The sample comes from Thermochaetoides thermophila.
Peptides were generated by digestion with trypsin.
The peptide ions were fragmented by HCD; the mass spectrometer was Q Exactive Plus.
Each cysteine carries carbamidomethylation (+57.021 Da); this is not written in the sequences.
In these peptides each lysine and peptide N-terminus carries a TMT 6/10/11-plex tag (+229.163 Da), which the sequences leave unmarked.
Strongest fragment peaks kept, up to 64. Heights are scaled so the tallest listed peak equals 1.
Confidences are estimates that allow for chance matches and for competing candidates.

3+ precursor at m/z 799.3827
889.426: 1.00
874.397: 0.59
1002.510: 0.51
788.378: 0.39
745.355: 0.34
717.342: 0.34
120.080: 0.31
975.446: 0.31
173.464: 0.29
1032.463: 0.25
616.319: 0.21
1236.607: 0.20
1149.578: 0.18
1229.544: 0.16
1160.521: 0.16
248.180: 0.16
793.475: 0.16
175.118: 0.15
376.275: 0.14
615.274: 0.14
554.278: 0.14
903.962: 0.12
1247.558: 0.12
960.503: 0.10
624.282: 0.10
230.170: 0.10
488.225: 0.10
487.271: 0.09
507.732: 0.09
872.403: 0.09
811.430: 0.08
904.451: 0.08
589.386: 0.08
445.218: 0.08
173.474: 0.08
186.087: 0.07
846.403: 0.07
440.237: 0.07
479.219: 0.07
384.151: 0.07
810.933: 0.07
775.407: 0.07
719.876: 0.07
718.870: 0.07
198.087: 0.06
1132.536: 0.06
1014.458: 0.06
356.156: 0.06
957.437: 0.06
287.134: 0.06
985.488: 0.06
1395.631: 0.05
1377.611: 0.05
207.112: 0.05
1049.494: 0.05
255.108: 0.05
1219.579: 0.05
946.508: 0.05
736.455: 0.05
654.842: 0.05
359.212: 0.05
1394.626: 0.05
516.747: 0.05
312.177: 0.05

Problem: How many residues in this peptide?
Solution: Its length is 18 residues.

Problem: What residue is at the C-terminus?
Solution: Arginine [R].

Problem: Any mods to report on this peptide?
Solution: None to report.

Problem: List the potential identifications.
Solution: EQEEETGQSFITAYNQHR (almost certain)

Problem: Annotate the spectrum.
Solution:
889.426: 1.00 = y(7)
874.397: 0.59 = b(5)
1002.510: 0.51 = y(8)
788.378: 0.39 = y(6)
745.355: 0.34 = b(4)
717.342: 0.34 = y(5)
120.080: 0.31 = Imm-F
975.446: 0.31 = b(6)
173.464: 0.29 = n/a
1032.463: 0.25 = b(7)
616.319: 0.21 = b(3)
1236.607: 0.20 = y(10)
1149.578: 0.18 = y(9)
1229.544: 0.16 = b(9)-H2O
1160.521: 0.16 = b(8)
248.180: 0.16 = n/a
793.475: 0.16 = n/a
175.118: 0.15 = y(1)
376.275: 0.14 = n/a
615.274: 0.14 = n/a
554.278: 0.14 = y(4)
903.962: 0.12 = n/a
1247.558: 0.12 = b(9)
960.503: 0.10 = n/a
624.282: 0.10 = n/a
230.170: 0.10 = whole tag
488.225: 0.10 = n/a
487.271: 0.09 = b(2)
507.732: 0.09 = n/a
872.403: 0.09 = y(7)-NH3
811.430: 0.08 = n/a
904.451: 0.08 = n/a
589.386: 0.08 = n/a
445.218: 0.08 = y(7)²⁺
173.474: 0.08 = n/a
186.087: 0.07 = internal-GQ
846.403: 0.07 = a(5)
440.237: 0.07 = y(3)
479.219: 0.07 = n/a
384.151: 0.07 = n/a
810.933: 0.07 = n/a
775.407: 0.07 = n/a
719.876: 0.07 = n/a
718.870: 0.07 = n/a
198.087: 0.06 = n/a
1132.536: 0.06 = a(8)
1014.458: 0.06 = b(7)-H2O
356.156: 0.06 = n/a
957.437: 0.06 = b(6)-H2O
287.134: 0.06 = internal-TGQ
985.488: 0.06 = y(8)-NH3
1395.631: 0.05 = b(10) M+1
1377.611: 0.05 = n/a
207.112: 0.05 = n/a
1049.494: 0.05 = n/a
255.108: 0.05 = n/a
1219.579: 0.05 = y(10)-NH3
946.508: 0.05 = n/a
736.455: 0.05 = n/a
654.842: 0.05 = n/a
359.212: 0.05 = b(1)
1394.626: 0.05 = b(10)
516.747: 0.05 = n/a
312.177: 0.05 = y(2)

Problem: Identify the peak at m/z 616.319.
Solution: What appears at m/z 616.319 is b(3), namely the first 3 residues (EQE), charge 1+.

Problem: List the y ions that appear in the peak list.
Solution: y1, y2, y3, y4, y5, y6, y7, y8, y9 and y10.